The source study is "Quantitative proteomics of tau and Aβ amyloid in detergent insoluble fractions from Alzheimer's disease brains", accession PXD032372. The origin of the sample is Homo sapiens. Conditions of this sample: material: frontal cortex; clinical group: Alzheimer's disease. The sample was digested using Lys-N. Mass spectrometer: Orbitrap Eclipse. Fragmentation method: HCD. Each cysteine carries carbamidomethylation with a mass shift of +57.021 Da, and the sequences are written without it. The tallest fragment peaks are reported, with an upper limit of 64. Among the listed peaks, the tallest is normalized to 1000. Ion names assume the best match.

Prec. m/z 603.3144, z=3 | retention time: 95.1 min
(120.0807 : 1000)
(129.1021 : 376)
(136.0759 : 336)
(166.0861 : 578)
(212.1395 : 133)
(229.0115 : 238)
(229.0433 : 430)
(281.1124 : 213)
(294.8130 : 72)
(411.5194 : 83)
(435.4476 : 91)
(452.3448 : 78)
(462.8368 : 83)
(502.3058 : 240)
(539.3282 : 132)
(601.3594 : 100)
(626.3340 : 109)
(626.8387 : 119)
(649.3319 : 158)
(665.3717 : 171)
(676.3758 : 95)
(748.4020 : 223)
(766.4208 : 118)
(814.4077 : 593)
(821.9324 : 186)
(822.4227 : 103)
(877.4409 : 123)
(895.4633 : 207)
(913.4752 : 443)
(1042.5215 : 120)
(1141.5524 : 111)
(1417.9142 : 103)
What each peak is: 166.0861: y1 +F, 281.1124: y2 +D, 814.4077: y6, 913.4752: y7 +V, 1042.5215: y8 +E, 502.3058: b4, 665.3717: b5 +Y, 766.4208: b6 +T, 895.4633: b7 +E, 626.3340: b10 2+ +VTR, 821.9324: b13 2+ +YLD, 212.1395: b2-CH4SO, 748.4020: b6-H2O, 877.4409: b7-H2O, 120.0807: F immonium, 136.0759: Y immonium, 626.8387: b10 2+ 13C
Possible peptides:
1. KM[+15.9949]LLYTEVTRYLDF	almost certain, 99%
Formula: C84H130N18O24S | Calculated monoisotopic mass: 1806.9226 Da | Share of listed intensity explained: 69% | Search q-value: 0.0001 | Measured neutral mass: 1806.921 Da